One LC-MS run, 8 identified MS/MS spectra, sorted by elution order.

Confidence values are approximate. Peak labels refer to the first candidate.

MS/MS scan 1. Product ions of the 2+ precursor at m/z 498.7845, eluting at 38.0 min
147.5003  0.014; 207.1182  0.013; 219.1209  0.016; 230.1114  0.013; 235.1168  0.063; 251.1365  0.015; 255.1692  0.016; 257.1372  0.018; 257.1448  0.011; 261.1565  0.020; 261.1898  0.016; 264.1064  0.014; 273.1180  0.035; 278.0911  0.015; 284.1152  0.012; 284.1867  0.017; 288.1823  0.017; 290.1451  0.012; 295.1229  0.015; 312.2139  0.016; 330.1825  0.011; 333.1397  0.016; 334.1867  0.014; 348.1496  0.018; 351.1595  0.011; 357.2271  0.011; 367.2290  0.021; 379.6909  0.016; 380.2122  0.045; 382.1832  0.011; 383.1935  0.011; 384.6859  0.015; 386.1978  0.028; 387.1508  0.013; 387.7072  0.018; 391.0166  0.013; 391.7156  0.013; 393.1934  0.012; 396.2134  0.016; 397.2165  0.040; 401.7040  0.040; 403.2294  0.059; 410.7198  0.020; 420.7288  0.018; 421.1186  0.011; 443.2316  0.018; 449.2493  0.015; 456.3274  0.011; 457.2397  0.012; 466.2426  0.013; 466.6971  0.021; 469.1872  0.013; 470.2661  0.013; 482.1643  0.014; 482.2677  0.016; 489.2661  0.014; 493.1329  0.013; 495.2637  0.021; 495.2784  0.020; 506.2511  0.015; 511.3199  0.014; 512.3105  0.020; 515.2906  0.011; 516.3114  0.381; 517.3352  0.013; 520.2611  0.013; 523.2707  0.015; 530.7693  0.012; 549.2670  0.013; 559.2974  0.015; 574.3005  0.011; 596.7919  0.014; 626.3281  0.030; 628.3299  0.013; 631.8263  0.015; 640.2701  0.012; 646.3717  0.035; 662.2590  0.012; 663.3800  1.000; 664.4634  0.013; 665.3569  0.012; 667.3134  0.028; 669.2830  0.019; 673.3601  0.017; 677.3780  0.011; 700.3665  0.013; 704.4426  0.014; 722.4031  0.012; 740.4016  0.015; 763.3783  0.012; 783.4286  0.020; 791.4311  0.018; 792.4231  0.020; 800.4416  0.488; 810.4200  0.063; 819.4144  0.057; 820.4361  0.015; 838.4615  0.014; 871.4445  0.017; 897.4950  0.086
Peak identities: 290.1451 [y2], 403.2294 [y3], 516.3114 [y4], 663.3800 [y5], 800.4416 [y6], 897.4950 [y7], 449.2493 [y7++], 334.1867 [b3], 273.1180 [y2-NH3], 391.7156 [y6-H2O++], 235.1168 [internal-PH], 382.1832 [internal-PHF], 489.2661 [internal-FLID]
Candidate: VPHFLIDR - 99%
Error: -0.8 ppm | Measured neutral mass: 995.554 Da

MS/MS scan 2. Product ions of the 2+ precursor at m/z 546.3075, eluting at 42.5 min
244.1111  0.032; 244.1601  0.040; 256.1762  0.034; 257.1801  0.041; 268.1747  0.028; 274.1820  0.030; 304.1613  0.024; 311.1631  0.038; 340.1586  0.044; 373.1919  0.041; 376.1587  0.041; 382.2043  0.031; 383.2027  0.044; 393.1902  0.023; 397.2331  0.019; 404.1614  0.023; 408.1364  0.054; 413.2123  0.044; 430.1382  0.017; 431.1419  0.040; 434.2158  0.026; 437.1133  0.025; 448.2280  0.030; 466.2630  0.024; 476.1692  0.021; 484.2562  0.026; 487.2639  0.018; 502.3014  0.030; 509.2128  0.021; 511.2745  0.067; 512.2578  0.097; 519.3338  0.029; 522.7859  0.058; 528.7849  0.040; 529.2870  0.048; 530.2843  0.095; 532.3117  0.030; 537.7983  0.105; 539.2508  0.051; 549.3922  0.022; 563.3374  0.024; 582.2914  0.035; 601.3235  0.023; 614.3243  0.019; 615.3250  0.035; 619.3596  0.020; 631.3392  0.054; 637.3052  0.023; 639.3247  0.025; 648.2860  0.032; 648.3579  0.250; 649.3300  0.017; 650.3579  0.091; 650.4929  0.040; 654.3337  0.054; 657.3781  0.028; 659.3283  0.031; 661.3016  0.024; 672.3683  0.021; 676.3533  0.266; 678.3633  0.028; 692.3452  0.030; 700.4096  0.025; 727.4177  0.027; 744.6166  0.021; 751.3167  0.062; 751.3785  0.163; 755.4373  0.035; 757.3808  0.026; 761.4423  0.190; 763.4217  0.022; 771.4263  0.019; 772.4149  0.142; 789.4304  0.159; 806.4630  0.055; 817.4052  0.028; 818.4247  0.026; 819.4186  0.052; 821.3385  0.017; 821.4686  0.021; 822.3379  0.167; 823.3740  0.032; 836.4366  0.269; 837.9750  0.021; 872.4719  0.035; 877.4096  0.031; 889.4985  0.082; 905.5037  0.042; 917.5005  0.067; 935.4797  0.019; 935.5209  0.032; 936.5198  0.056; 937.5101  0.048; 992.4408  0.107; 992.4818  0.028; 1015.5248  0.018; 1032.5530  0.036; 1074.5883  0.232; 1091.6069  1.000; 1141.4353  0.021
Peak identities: 563.3374 [y4], 650.3579 [y5], 836.4366 [y6], 935.5209 [y7], 256.1762 [b2], 529.2870 [b4], 676.3533 [b5], 789.4304 [b6], 917.5005 [b7], 818.4247 [y6-H2O], 819.4186 [y6-NH3], 511.2745 [b4-H2O], 512.2578 [b4-NH3], 659.3283 [b5-NH3], 771.4263 [b6-H2O], 772.4149 [b6-NH3], 648.3579 [a5], 761.4423 [a6], 889.4985 [a7], 537.7983 [prec-NH3++], 1091.6069 [prec]
Candidate: RVWSFLQR - 99%
Error: -2.9 ppm | Measured neutral mass: 1090.600 Da

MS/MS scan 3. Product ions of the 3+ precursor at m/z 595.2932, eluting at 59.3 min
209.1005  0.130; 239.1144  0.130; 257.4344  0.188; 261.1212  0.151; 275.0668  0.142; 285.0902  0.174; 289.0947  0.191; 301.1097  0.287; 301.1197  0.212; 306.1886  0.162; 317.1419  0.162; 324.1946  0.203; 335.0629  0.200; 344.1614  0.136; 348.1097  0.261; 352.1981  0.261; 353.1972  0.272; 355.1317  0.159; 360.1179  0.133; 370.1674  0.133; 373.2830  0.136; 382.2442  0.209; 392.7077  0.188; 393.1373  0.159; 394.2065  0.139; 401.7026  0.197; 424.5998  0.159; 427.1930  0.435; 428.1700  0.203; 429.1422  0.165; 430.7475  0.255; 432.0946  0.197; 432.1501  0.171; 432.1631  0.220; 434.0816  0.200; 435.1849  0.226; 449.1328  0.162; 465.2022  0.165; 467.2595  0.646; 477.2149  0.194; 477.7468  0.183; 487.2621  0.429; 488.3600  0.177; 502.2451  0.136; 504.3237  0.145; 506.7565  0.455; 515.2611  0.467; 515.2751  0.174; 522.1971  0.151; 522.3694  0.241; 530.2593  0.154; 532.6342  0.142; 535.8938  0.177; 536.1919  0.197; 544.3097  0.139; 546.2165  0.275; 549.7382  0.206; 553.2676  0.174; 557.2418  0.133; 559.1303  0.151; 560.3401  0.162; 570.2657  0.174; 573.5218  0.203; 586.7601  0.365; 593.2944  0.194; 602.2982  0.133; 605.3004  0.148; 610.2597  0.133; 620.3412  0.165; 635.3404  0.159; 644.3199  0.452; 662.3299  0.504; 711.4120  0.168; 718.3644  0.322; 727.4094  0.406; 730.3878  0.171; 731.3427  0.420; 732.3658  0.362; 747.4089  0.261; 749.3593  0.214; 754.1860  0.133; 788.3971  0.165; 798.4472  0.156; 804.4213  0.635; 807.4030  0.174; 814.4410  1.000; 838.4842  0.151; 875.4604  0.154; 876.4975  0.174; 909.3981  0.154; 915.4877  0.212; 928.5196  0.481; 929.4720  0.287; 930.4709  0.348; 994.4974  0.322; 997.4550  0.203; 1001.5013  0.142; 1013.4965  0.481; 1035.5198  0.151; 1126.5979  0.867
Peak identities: 373.2830 [y3], 504.3237 [y4], 747.4089 [y6], 804.4213 [y7], 875.4604 [y8], 239.1144 [b2], 352.1981 [b3], 515.2611 [b4], 662.3299 [b5], 749.3593 [b6], 909.3981 [b7], 730.3878 [y6-NH3], 394.2065 [y7-NH3++], 644.3199 [b5-H2O], 731.3427 [b6-H2O]
Candidate: HTIYFSC(+57.02)AGQDMILK - 90%
Error: +8.1 ppm | Measured neutral mass: 1782.858 Da

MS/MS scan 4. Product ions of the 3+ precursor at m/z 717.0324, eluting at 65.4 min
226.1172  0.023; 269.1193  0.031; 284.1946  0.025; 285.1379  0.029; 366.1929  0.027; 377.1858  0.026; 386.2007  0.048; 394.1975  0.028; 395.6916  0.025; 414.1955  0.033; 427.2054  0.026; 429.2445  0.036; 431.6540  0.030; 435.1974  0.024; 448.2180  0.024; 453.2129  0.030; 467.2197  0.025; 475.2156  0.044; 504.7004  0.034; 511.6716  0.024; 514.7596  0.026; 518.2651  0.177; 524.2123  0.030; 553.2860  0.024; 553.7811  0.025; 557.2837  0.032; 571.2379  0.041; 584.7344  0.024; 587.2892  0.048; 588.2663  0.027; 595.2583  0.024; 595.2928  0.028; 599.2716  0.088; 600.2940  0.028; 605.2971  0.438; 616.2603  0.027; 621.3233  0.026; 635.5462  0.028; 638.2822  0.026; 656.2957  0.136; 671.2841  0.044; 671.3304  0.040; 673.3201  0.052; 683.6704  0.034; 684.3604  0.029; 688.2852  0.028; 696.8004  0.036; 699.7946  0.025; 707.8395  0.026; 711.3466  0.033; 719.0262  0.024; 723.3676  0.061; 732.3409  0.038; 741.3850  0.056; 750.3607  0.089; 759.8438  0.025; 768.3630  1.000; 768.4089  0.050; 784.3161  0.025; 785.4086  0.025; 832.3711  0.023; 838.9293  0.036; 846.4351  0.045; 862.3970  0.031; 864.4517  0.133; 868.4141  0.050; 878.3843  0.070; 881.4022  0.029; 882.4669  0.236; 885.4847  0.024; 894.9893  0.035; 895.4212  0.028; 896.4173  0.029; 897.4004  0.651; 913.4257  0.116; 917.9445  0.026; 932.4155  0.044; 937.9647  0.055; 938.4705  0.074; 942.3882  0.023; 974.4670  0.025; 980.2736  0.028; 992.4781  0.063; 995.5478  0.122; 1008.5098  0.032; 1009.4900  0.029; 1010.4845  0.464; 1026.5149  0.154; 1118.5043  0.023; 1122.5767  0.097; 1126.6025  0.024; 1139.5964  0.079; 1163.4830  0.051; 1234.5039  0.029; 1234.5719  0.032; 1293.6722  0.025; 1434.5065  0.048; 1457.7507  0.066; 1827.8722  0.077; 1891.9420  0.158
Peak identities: 518.2651 [y4], 605.2971 [y5], 768.3630 [y6], 897.4004 [y7], 1010.4845 [y8], 1293.6722 [y11], 1891.9420 [y17], 671.3304 [b7], 913.4257 [b10], 1026.5149 [b11], 1139.5964 [b12], 587.2892 [y5-H2O], 588.2663 [y5-NH3], 992.4781 [y8-H2O], 553.2860 [y9-H2O++], 937.9647 [y17-NH3++], 895.4212 [b10-H2O], 1008.5098 [b11-H2O], 1009.4900 [b11-NH3], 1122.5767 [b12-NH3], 284.1946 [internal-GLL], 414.1955 [internal-PTSQ], 599.2716 [internal-PTSQGQ], 896.4173 [b10-H2O 13C], 938.4705 [y17-NH3++ 13C]
Candidate: SGIPTSQGQGLLLEYSTNQR - 99%
Error: -2.7 ppm | Measured neutral mass: 2148.075 Da

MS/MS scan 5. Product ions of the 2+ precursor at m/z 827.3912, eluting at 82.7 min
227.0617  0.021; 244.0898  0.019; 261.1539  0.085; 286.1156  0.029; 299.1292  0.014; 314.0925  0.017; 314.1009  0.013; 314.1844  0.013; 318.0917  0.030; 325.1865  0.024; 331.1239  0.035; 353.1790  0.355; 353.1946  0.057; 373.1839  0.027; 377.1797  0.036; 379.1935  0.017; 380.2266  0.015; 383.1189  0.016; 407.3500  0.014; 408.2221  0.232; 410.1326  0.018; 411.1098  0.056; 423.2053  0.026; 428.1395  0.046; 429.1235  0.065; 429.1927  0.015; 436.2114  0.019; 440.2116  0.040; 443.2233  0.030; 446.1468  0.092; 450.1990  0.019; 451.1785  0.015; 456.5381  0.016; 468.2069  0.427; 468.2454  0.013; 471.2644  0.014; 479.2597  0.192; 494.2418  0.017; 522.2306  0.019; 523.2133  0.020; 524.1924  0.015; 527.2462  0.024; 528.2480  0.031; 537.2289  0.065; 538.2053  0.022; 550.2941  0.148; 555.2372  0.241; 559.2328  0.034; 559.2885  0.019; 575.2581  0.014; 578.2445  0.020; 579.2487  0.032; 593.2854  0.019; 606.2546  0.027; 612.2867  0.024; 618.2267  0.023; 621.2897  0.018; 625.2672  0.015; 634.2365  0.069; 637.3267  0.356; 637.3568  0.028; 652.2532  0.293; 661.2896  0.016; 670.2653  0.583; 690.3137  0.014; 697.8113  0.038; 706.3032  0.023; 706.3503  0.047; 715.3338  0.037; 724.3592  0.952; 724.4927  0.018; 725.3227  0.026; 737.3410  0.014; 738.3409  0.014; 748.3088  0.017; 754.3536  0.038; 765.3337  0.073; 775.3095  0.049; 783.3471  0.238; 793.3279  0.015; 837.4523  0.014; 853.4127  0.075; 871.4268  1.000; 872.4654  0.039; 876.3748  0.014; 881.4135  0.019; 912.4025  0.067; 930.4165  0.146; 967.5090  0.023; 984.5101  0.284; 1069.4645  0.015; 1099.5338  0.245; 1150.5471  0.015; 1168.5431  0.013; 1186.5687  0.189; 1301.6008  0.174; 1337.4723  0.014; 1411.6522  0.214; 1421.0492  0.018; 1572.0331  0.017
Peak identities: 261.1539 [y3], 408.2221 [y4], 479.2597 [y5], 550.2941 [y6], 637.3267 [y7], 724.3592 [y8], 871.4268 [y9], 984.5101 [y10], 1099.5338 [y11], 1186.5687 [y12], 1301.6008 [y13], 715.3338 [y14++], 353.1790 [b3], 468.2069 [b4], 555.2372 [b5], 670.2653 [b6], 783.3471 [b7], 930.4165 [b8], 706.3503 [y8-H2O], 853.4127 [y9-H2O], 1411.6522 [y14-H2O], 450.1990 [b4-H2O], 451.1785 [b4-NH3], 537.2289 [b5-H2O], 652.2532 [b6-H2O], 765.3337 [b7-H2O], 912.4025 [b8-H2O], 325.1865 [a3], 440.2116 [a4], 527.2462 [a5], 244.0898 [internal-QD], 318.0917 [internal-DSD], 331.1239 [internal-QDS], 377.1797 [internal-SAAF], 446.1468 [internal-QDSD]
Candidate: (-17.03)-QIQDSDLFSSAAFGGK - 99%
Error: -0.2 ppm | Measured neutral mass: 1652.768 Da

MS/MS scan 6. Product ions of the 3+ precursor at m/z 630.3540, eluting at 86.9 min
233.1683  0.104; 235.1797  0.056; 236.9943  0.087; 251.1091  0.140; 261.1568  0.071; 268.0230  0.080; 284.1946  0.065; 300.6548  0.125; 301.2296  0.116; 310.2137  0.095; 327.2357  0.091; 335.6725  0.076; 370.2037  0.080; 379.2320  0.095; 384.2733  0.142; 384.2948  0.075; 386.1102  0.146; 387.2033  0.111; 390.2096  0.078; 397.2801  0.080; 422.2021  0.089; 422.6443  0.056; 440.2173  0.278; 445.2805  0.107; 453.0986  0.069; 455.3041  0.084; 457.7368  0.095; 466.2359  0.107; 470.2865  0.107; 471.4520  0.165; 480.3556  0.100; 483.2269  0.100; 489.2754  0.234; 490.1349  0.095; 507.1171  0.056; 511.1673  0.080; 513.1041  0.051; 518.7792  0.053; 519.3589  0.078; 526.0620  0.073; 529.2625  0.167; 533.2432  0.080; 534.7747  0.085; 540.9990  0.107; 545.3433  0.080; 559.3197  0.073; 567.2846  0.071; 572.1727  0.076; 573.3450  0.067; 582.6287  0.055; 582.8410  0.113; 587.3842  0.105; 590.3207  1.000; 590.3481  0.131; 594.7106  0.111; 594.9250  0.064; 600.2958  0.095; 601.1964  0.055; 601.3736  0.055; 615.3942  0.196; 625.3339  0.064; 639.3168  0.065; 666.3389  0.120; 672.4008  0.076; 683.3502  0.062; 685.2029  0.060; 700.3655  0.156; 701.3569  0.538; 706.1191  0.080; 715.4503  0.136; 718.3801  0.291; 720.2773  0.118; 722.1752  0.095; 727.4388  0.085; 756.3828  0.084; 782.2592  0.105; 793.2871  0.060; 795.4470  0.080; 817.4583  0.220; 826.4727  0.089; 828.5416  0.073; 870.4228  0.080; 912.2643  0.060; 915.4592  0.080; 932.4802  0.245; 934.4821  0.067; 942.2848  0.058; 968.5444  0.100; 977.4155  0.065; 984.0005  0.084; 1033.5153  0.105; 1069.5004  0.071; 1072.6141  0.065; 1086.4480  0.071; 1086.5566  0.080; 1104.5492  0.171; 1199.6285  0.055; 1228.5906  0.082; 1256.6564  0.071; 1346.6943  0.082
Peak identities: 390.2096 [y3], 489.2754 [y4], 590.3207 [y5], 718.3801 [y6], 817.4583 [y7], 932.4802 [y8], 1033.5153 [y9], 1104.5492 [y10], 261.1568 [b2], 615.3942 [b6], 672.4008 [b7], 1072.6141 [b11], 700.3655 [y6-H2O], 701.3569 [y6-NH3], 915.4592 [y8-NH3], 457.7368 [y8-H2O++], 1086.5566 [y10-H2O], 1199.6285 [y11-H2O], 1256.6564 [y12-H2O], 233.1683 [a2], 587.3842 [a6], 284.1946 [internal-IGL]
Candidate: LFIGLAGLATDVQTVSQR - 99%
Error: -0.9 ppm | Measured neutral mass: 1888.040 Da

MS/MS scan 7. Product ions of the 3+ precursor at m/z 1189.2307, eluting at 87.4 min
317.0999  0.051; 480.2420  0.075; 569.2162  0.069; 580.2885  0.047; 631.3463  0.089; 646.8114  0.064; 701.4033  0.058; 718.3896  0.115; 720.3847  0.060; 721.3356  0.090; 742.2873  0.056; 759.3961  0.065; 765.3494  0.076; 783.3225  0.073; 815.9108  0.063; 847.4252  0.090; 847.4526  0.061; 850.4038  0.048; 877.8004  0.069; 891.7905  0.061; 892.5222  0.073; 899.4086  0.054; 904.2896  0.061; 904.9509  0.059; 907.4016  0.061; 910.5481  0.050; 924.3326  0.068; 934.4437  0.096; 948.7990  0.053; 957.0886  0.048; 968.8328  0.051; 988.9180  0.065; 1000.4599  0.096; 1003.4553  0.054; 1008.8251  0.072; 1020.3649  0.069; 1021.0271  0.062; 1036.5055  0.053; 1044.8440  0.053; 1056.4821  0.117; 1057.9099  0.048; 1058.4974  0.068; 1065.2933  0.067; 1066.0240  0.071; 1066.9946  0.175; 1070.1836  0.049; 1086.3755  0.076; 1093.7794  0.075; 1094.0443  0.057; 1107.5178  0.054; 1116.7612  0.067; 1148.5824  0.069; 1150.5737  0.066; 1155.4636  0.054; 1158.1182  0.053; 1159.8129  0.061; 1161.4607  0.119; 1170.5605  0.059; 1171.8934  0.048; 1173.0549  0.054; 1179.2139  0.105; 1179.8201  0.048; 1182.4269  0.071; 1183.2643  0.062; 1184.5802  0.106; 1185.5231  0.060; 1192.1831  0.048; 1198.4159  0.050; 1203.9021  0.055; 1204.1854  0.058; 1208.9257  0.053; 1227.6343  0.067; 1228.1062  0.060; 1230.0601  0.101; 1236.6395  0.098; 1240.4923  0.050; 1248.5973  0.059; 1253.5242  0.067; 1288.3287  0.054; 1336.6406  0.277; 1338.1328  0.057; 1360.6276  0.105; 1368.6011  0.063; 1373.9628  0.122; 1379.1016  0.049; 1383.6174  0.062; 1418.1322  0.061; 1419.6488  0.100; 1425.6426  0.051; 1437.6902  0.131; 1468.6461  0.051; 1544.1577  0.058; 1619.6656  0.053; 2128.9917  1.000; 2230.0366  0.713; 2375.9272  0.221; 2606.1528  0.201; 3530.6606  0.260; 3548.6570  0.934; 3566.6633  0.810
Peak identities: 631.3463 [y5], 718.3896 [y6], 847.4252 [y7], 899.4086 [y15++], 2128.9917 [y18], 2230.0366 [y19], 907.4016 [b8], 1336.6406 [b12], 1437.6902 [b13], 2606.1528 [b23], 1056.4821 [y18-NH3++], 1419.6488 [b13-H2O]
Candidate: LQDYAQSTSQTLTPYAETMSNQFLESTNQLR - 90%
Error: +0.7 ppm | Measured neutral mass: 3564.670 Da

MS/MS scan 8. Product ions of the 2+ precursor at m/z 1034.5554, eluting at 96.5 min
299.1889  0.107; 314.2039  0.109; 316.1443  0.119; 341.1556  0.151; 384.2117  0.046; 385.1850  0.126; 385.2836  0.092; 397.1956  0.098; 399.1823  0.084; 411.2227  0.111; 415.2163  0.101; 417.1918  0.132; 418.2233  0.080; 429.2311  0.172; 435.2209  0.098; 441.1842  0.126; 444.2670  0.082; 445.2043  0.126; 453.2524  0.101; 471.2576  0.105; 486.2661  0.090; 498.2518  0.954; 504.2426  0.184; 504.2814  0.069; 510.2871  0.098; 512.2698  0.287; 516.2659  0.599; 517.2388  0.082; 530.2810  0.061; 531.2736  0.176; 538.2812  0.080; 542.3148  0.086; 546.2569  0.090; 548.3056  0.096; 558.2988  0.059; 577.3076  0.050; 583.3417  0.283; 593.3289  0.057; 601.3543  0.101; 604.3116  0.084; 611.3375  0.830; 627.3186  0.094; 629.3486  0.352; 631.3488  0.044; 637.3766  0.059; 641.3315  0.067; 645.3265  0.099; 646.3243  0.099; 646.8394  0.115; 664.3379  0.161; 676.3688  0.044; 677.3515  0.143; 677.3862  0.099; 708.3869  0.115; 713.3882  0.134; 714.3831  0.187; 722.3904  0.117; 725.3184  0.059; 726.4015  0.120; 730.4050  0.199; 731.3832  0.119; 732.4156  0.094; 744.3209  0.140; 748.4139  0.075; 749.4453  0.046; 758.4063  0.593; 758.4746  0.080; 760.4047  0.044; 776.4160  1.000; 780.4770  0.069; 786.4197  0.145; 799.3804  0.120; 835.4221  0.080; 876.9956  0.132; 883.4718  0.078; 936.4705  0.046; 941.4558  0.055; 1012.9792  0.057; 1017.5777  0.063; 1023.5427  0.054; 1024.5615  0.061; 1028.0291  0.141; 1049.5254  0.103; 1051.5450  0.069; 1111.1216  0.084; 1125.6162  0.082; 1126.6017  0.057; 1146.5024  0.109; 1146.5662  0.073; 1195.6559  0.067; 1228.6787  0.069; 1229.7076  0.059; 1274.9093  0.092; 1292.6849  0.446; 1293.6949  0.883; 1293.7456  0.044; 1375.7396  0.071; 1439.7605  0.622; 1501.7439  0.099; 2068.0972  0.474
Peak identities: 504.2814 [y4], 676.3688 [y6], 1023.5427 [y9], 1195.6559 [y11], 1292.6849 [y12], 646.8394 [y12++], 1439.7605 [y13], 876.9956 [y16++], 316.1443 [b3], 429.2311 [b4], 516.2659 [b5], 629.3486 [b6], 776.4160 [b7], 760.4047 [y7-NH3], 411.2227 [b4-H2O], 498.2518 [b5-H2O], 611.3375 [b6-H2O], 758.4063 [b7-H2O], 601.3543 [a6], 2068.0972 [prec], 314.2039 [internal-LSL], 415.2163 [internal-DVLS]
Candidate: TDVLSLFPATFVTATM(+15.99)IPK - 99%
Error: +0.0 ppm | Measured neutral mass: 2067.096 Da

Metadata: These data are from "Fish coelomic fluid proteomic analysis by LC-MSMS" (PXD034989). The digesting enzyme was trypsin. Instrument used: timsTOF Pro.